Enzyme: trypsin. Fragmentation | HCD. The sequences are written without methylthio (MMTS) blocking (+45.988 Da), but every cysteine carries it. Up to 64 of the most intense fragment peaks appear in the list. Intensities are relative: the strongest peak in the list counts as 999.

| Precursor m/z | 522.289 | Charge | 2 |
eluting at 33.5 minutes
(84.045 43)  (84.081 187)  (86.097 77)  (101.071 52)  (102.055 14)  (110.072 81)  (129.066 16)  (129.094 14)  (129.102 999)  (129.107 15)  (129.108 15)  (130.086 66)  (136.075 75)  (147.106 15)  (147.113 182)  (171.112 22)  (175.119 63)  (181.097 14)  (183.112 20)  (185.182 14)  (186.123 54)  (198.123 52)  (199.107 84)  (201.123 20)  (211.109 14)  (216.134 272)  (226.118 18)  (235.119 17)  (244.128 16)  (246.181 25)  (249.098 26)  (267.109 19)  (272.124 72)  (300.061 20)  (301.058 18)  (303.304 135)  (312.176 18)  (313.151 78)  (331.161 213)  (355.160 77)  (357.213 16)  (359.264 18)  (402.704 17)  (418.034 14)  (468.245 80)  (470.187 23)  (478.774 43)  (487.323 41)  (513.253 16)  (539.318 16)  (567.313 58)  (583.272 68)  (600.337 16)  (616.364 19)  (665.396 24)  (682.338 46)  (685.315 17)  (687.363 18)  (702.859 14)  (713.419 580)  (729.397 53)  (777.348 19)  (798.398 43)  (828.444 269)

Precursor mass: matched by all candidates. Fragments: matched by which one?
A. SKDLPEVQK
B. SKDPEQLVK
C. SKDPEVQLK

Option B, SKDPEQLVK.

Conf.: near certain
Annotation:
| m/z | ion |
|---|---|
| 129.10 | y1-18 |
| 713.42 | y6 |
| 216.13 | b2 |
| 828.44 | y7 |
| 331.16 | b3 |
| 84.08 | immonium K-17 |
| 147.11 | y1 |
| 199.11 | b2-17 |
| 468.25 | internal-PEQL |
| 313.15 | b3-18 |
| 355.16 | internal-PEQ |
| 86.10 | immonium L/I |
| 130.09 | y1-17 |
| 567.31 | internal-PEQLV |
| 101.07 | immonium Q |
| 198.12 | b2-18 |
| 84.05 | immonium E-18 |
| 798.40 | b7 |
| 478.77 | y8^2 |
| 487.32 | y4 |
| 246.18 | y2 |
| 470.19 | internal-DPEQ |
| 616.36 | y5 |
| 359.26 | y3 |
| 685.32 | b6 |
| 244.13 | internal-KD |
| 357.21 | y6^2 |
| 102.06 | immonium E |